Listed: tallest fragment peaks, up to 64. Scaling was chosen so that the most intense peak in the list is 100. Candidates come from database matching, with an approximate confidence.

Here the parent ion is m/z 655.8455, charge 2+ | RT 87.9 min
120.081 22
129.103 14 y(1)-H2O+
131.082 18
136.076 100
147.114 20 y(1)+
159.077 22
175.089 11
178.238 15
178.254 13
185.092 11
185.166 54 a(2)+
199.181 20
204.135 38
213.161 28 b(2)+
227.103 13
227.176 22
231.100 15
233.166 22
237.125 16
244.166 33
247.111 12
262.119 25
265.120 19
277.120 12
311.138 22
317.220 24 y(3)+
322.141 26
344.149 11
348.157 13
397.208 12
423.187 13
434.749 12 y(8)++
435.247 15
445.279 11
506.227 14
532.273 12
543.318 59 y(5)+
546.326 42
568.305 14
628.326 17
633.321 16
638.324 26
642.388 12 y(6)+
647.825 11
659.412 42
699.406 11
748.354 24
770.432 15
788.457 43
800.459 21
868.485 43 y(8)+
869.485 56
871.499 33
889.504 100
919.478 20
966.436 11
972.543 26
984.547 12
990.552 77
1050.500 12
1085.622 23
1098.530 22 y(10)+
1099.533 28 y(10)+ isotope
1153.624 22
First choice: VLDDPEVPEAVK 0.99
Mass error: -0.1 ppm | Source protein: Muscle M-line assembly protein unc-89 (unc-89, O01761) | Observed mass: 1309.676 Da
Likely co-fragmented peptide: SAYTTEITQIGK (2+), giving 159.077 [b(2)+]; 204.135 [y(2)+]; 322.141 [b(3)+]; 445.279 [y(4)+]; 546.326 [y(5)+]; 659.412 [y(6)+]; 788.457 [y(7)+]; 889.504 [y(8)+]; 990.552 [y(9)+]; 1153.624 [y(10)+]

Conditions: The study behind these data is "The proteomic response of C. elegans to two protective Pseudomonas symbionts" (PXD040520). organism=Caenorhabditis elegans. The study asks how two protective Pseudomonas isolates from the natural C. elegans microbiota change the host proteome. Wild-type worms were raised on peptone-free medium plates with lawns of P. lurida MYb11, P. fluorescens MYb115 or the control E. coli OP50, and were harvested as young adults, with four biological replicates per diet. Sample details: material: whole body; genotype: wild type; treatment: Pseudomonas lurida MYb11; time: 12 h post L4 (young adult); medium: peptone-free medium plates. Proteins were subjected to digestion with trypsin. Acquisition details: instrument Orbitrap Fusion Lumos, fragmentation HCD.